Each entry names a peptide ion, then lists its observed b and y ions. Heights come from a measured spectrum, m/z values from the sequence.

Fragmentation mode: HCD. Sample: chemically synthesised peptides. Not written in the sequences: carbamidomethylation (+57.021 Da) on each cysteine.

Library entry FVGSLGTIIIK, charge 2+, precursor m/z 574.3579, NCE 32
147.113  100 (y(1)); 247.144  390 (b(2)); 260.197  150 (y(2));
304.166  70 (b(3)); 373.281  220 (y(3)); 391.198  30 (b(4));
486.365  50 (y(4)); 500.824  10 (y(10)^2); 587.413  40 (y(5));
644.434  280 (y(6)); 662.351  10 (b(7)); 757.518  110 (y(7));
844.550  90 (y(8)); 901.572  999 (y(9)); 1000.640  80 (y(10))

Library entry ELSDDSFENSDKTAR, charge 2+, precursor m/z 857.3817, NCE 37
175.119  310 (y(1)); 243.134  300 (b(2)); 246.156  210 (y(2));
347.204  380 (y(3)); 396.204  70 (y(7)^2); 445.193  50 (b(4));
460.725  60 (y(8)^2); 475.299  979 (y(4)); 534.259  110 (y(9)^2);
560.220  10 (b(5)); 577.775  190 (y(10)^2); 590.326  210 (y(5));
635.289  140 (y(11)^2); 647.252  20 (b(6)); 677.358  450 (y(6));
684.284  10 (b(12)^2); 692.802  20 (y(12)^2); 736.318  210 (y(13)^2);
791.401  959 (y(7)); 792.860  20 (y(14)^2); 920.443  999 (y(8));
1067.512  609 (y(9)); 1154.544  579 (y(10)); 1269.571  280 (y(11));
1367.560  50 (b(12)); 1384.598  150 (y(12)); 1471.630  290 (y(13))

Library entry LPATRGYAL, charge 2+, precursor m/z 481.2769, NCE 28
132.102  70 (y(1)); 203.139  40 (y(2)); 211.144  40 (b(2));
380.211  10 (b(7)^2); 415.730  70 (b(8)^2); 424.735  999 (y(8)^2);
680.373  80 (y(6)); 751.410  300 (y(7)); 759.415  30 (b(7));
830.452  60 (b(8)); 848.462  300 (y(8))

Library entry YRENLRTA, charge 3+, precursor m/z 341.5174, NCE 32
191.103  210 (y(2)); 320.172  410 (b(2)); 347.204  999 (y(3));
416.725  70 (b(6)^2); 430.241  310 (y(7)^2); 449.214  310 (b(3));
460.288  470 (y(4)); 563.257  370 (b(4)); 574.331  100 (y(5));
676.341  70 (b(5)); 703.373  50 (y(6))

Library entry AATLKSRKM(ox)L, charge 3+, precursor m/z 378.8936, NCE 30
132.102  40 (y(1)); 143.081  370 (b(2)); 244.129  60 (b(3));
279.137  30 (y(2)); 325.686  30 (y(5)^2); 389.734  569 (y(6)^2);
428.772  30 (b(8)^2); 446.276  470 (y(7)^2); 496.800  999 (y(8)^2);
502.289  100 (b(9)^2); 532.318  619 (y(9)^2); 563.333  40 (y(4));
650.365  430 (y(5)); 778.460  599 (y(6)); 891.544  60 (y(7))

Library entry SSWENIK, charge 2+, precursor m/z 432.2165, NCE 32
147.113  358 (y(1)); 175.071  413 (b(2)); 260.197  195 (y(2));
345.184  65 (y(5)^2); 374.240  358 (y(3)); 503.282  869 (y(4));
689.362  999 (y(5)); 776.394  261 (y(6))

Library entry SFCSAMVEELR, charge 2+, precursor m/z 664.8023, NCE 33
175.119  230 (y(1)); 235.108  350 (b(2)); 288.203  280 (y(2));
395.138  160 (b(3)); 417.246  160 (y(3)); 482.170  40 (b(4));
546.288  370 (y(4)); 547.752  50 (y(9)^2); 553.208  40 (b(5));
621.286  130 (y(10)^2); 645.357  500 (y(5)); 684.248  60 (b(6));
776.397  709 (y(6)); 783.316  120 (b(7)); 847.434  589 (y(7));
912.359  20 (b(8)); 934.466  999 (y(8)); 1041.402  30 (b(9));
1094.497  719 (y(9))

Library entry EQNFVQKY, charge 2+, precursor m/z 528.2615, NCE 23
182.081  889 (y(1)); 258.108  280 (b(2)); 310.176  909 (y(2));
372.151  60 (b(3)); 399.711  70 (y(6)^2); 438.235  739 (y(3));
463.740  70 (y(7)^2); 537.303  999 (y(4)); 618.288  140 (b(5));
684.372  320 (y(5)); 746.347  170 (b(6)); 798.414  839 (y(6))

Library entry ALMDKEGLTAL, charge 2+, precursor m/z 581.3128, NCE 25
132.102  260 (y(1)); 185.128  500 (b(2)); 203.139  340 (y(2));
304.187  100 (y(3)); 429.723  20 (b(8)^2); 431.196  60 (b(4));
474.292  20 (y(5)); 480.247  140 (b(9)^2); 489.252  230 (y(9)^2);
515.766  110 (b(10)^2); 545.794  50 (y(10)^2); 559.291  20 (b(5));
603.335  20 (y(6)); 688.333  40 (b(6)); 745.355  40 (b(7));
846.457  440 (y(8)); 858.439  250 (b(8)); 959.487  410 (b(9));
977.497  999 (y(9)); 1030.524  260 (b(10))

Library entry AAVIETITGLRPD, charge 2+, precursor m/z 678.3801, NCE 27
134.045  40 (y(1)); 143.081  120 (b(2)); 231.098  649 (y(2));
242.150  999 (b(3)); 355.234  260 (b(4)); 387.199  360 (y(3));
484.277  170 (b(5)); 500.283  120 (y(4)); 557.304  599 (y(5));
557.809  50 (y(10)^2); 563.335  440 (b(11)^2); 585.324  120 (b(6));
658.352  929 (y(6)); 698.408  50 (b(7)); 771.436  460 (y(7));
799.456  40 (b(8)); 856.477  20 (b(9)); 872.484  699 (y(8));
1001.526  749 (y(9)); 1114.610  350 (y(10)); 1125.663  549 (b(11));
1213.679  40 (y(11))